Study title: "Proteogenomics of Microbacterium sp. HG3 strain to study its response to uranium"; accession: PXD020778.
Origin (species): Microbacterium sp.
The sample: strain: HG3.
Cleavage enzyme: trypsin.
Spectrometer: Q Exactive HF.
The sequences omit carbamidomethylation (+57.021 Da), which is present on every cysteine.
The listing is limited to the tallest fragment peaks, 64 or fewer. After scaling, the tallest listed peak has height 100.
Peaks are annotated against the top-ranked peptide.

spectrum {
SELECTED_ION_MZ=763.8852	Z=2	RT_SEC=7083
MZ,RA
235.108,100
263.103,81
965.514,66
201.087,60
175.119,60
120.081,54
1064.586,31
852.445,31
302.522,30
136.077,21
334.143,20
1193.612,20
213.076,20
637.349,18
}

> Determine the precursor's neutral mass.
1525.756 Da, calculated as (m/z − 1.00728) × 2.

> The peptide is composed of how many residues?
Its length is 12 residues.

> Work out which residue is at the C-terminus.
Arginine (R)

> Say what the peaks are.
175.119  y1 +R
637.349  y4 +WYI
852.445  y6 +TN
965.514  y7 +L
1064.586  y8 +V
1193.612  y9 +E
263.103  b2 +DF
334.143  b3 +A
235.108  a2
201.087  int(AE)
120.081  immonium F
136.077  immonium Y

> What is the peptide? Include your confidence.
  DFAEVLTNWYIR (0.99)